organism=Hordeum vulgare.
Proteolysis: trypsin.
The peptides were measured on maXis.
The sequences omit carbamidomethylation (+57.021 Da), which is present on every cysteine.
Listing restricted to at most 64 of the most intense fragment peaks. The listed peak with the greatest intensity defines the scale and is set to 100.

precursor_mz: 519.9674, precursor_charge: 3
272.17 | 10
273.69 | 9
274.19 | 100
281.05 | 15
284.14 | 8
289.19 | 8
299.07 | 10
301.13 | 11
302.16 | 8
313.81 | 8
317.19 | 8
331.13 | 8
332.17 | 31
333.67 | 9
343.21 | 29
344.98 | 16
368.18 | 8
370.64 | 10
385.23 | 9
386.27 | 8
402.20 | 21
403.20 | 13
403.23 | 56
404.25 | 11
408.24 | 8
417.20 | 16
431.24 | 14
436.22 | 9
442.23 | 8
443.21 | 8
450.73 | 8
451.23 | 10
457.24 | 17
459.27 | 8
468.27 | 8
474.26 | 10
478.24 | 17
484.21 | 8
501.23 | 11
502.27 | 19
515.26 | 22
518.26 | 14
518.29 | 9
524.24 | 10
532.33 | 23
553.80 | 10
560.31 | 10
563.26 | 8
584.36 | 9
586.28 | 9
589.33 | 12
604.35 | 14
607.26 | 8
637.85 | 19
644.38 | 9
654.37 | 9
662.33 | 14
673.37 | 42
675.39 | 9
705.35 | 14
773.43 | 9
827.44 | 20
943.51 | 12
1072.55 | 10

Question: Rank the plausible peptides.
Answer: LVAPAYVAVRDEVR (prob. 99%)

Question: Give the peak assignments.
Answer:
274.19 → y(2)
385.23 → y(3)-H2O
403.20 → int(APAY)
403.23 → y(3)
501.23 → y(4)-NH3
502.27 → int(PAYVA)
518.26 → y(4)
553.80 → y(9)++
589.33 → y(10)++
637.85 → y(11)++
673.37 → y(12)++
773.43 → y(6)
827.44 → y(7)-NH3

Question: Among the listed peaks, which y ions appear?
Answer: y2, y3, y4, y6, y9, y10, y11 and y12.

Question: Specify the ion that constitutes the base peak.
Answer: m/z 274.19 represents y(2), namely the last 2 residues (VR), charge 1+.